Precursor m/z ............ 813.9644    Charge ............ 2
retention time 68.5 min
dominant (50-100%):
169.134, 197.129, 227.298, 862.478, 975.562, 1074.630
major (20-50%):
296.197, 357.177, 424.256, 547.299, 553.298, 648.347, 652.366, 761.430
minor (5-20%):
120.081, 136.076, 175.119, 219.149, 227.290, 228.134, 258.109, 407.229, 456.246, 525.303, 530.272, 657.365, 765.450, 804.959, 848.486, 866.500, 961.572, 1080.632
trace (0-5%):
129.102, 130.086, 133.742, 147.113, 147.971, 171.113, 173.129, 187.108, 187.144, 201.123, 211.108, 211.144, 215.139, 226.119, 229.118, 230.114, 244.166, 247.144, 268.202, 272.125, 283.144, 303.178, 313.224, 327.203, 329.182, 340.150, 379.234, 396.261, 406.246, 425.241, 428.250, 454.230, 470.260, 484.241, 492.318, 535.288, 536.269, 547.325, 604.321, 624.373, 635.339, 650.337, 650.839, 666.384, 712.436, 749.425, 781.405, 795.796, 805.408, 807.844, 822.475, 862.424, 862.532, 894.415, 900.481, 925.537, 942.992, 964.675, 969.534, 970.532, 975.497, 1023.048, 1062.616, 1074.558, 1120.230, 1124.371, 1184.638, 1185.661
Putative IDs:
#1 PVVQEVLTITPFQR (99%)
Mods: none
Chemical formula: C75H123N19O21
Share of listed intensity explained: 76%
Backbone bonds with an ion: 11 of 13
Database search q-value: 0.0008
Protein match: Complement component C6 (C6, P13671)
Protein positions: 707-720
Species: Homo sapiens
Precursor neutral mass: 1625.914 Da
Order not shown by the fragments: P1-V2, P11-F12
Peak annotations: 975.562 y8, 862.478 y7, 197.129 b2, 1074.630 y9, 169.134 a2, 648.347 y5, 547.299 y4, 652.366 b6, 553.298 b5, 761.430 y6, 296.197 b3, 424.256 b4, 357.177 internal-VQE, 765.450 b7, 228.134 internal-VQ, 848.486 b8-H2O, 120.081 F immonium, 961.572 b9-H2O, 866.500 b8, 525.303 a5, 175.119 y1, 804.959 p-H2O 2+, 456.246 internal-VVQE, 1080.632 b10, 657.365 y11-H2O 2+, 258.109 internal-QE, 530.272 y4-NH3, 407.229 b4-NH3, 535.288 b5-H2O, 396.261 a4, 624.373 a6, 215.139 internal-LT, 1062.616 b10-H2O, 327.203 internal-VVQ, 211.108 internal-EV-H2O, 536.269 b5-NH3, 470.260 internal-QEVL, 229.118 internal-EV, 406.246 b4-H2O, 230.114 internal-QE-CO, 635.339 b6-NH3, 303.178 y2, 268.202 a3, 1185.661 y10-H2O, 201.123 internal-EV-CO, 187.144 internal-LT-CO

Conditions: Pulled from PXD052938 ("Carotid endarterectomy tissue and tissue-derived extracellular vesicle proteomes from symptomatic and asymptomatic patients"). Sample organism: Homo sapiens. Digestion enzyme: trypsin. These are HCD spectra acquired on Orbitrap Exploris 480.